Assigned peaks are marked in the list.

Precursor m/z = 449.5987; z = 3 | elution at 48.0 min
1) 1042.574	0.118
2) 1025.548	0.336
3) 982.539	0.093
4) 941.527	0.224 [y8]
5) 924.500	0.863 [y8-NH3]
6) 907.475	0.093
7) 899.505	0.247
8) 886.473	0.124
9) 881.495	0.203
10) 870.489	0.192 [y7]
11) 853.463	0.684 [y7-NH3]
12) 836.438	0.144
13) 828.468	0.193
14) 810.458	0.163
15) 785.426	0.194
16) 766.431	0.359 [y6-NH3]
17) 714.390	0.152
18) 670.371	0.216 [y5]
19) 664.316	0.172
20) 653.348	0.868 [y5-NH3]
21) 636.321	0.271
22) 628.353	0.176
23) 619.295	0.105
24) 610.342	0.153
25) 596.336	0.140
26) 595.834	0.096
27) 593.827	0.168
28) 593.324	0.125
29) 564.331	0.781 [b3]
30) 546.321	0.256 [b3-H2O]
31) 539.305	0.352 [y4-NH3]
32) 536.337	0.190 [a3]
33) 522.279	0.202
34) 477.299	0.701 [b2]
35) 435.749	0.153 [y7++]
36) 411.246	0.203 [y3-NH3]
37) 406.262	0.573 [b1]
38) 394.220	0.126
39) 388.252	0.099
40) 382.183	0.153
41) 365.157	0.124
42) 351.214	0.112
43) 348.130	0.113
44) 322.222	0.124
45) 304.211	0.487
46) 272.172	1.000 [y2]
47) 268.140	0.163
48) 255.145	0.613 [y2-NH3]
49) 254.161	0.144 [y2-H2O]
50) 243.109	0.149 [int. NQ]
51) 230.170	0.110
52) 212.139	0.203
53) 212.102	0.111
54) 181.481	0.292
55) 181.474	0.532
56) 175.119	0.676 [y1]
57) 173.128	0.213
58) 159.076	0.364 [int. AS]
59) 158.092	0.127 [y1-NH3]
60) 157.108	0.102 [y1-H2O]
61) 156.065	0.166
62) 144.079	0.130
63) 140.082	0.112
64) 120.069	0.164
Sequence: (tmtpro)-TASLNQRPR [secure, 99%]
Precursor mass error: -0.6 ppm | Intensity explained: 58% | Backbone bonds with an ion: 6 of 8 | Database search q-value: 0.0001 | Order not fixed by the main ion series: N5-R7

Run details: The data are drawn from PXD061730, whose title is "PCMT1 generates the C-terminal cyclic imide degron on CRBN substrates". Species in the dataset: Homo sapiens and Mus musculus. Sample details: run type: fraction series; material: hippocampus; tmt channels: wild type and Crbn knockout mice (4 each); fraction: 14. Cleaved with trypsin. Acquisition: HCD on Orbitrap Eclipse.